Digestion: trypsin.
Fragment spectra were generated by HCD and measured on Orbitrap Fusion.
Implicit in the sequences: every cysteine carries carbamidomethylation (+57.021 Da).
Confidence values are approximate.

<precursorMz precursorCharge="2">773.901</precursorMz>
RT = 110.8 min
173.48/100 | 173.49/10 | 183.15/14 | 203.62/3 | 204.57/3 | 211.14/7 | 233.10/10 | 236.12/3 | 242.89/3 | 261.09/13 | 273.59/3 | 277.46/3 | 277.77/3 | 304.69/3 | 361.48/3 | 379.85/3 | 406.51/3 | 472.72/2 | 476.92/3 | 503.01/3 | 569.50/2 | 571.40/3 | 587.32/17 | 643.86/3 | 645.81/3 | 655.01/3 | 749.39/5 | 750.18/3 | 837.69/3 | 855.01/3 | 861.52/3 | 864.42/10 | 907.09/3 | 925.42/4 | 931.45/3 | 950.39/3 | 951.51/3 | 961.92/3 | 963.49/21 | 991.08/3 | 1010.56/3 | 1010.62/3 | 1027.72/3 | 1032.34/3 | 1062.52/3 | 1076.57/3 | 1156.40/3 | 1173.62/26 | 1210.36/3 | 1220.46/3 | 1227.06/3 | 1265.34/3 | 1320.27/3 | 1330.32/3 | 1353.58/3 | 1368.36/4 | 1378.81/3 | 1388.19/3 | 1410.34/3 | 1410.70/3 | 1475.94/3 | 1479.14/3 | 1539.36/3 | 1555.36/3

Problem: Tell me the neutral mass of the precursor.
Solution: That works out to 1545.787 Da: (m/z − 1.00728) × 2.

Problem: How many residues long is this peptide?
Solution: 13 residues long.

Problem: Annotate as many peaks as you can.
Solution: 749.39 is y(6); 864.42 is y(7); 963.49 is y(8); 1076.57 is y(9); 1173.62 is y(10); 587.32 is y(10)++; 643.86 is y(11)++; 261.09 is b(2); 233.10 is a(2)

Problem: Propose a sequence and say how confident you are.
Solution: EMLPIVDNFELAR
How sure: firm
Also possible: -

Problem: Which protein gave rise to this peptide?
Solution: GrpE protein homolog (CGE1, Q945T1), residues 149 to 161.

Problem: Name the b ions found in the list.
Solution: b2.

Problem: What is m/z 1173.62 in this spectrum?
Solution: m/z 1173.62 corresponds to y(10), i.e. the last 10 residues (PIVDNFELAR), charge 1+.

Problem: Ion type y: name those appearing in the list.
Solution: y6, y7, y8, y9, y10 and y11.